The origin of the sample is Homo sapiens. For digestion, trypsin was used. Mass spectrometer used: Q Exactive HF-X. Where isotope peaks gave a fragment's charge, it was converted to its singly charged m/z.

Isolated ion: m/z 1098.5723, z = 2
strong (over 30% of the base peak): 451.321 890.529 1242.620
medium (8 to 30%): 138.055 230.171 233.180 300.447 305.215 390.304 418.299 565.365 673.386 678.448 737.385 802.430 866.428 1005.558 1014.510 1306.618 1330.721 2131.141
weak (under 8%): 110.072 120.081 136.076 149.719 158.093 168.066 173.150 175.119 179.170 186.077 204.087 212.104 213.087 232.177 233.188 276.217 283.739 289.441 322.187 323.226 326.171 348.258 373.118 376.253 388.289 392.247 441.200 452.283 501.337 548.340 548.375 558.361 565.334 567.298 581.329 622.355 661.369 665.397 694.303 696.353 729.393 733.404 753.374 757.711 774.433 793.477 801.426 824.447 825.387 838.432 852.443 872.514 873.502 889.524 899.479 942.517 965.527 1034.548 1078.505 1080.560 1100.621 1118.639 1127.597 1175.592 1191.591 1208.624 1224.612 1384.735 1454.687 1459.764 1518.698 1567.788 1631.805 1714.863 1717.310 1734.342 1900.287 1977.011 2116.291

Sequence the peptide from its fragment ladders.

Neutral precursor mass: 2195.130 Da, from m/z 1098.5723 at charge 2+.

y series, reading in from the C-terminus, initial value water plus a proton (19.018):
y1 451.321: +432.303 = K(+304.21)
y2 565.365: +114.044 = N
y3 678.448: +113.083 = L/I
y4 793.477: +115.029 = D
y5 890.529: +97.052 = P
y6 1005.558: +115.029 = D
y7 1118.639: +113.081 = L/I
y9 1330.721: +212.082 = a gap that fits D + P (order open)
y10 1459.764: +129.043 = E
Remaining mass between the last y ion and MH+: 736.37 = an unresolved gap

Stepping through the b ions from the N-terminus, beginning from a proton (1.007):
b1 418.299: +417.292 = L/I with the terminal +304.21
b2 565.334: +147.035 = M(+15.99)
b3 622.355: +57.021 = G
b4 737.385: +115.030 = D
b5 866.428: +129.043 = E
b7 1078.505: +212.077 = a gap that fits D + P (order open)
b8 1191.591: +113.086 = L/I
b9 1306.618: +115.027 = D
b11 1518.698: +212.080 = a gap that fits D + P (order open)
What is left from the last b ion to MH+ less water: 659.43 = an unresolved gap

Sequence with mass gaps: (tmtpro)-LM(ox)GDE[212.077 Da]LDPDLNK(tmtpro). L is written for L/I.

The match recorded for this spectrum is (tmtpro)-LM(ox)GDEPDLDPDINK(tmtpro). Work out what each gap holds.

PD weighs 212.080, for the gap of 212.077.
Whole peptide: calculated 2195.128 Da, measured 2195.130.

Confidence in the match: 99%
Explained peaks: 890.529 = y5, 1242.620 = b9-CH4SO, 451.321 = y1, 418.299 = b1, 678.448 = y3, 305.215 = whole tag, 673.386 = b4-CH4SO, 565.365 = y2, 802.430 = b5-CH4SO, 390.304 = a1, 1014.510 = b7-CH4SO, 1306.618 = b9, 1330.721 = y9, 737.385 = b4, 866.428 = b5, 1005.558 = y6, 1078.505 = b7, 213.087 = internal-PD, 441.200 = internal-PDLD, 565.334 = b2, 1118.639 = y7, 501.337 = b2-CH4SO, 873.502 = y5-NH3, 838.432 = a5, 548.340 = y2-NH3, 1459.764 = y10, 1191.591 = b8, 1127.597 = b8-CH4SO, 872.514 = y5-H2O, 899.479 = b6-CH4SO, 1518.698 = b11, 558.361 = b3-CH4SO, 622.355 = b3, 1100.621 = y7-H2O, 793.477 = y4, 1567.788 = b12-CH4SO, 326.171 = internal-PDL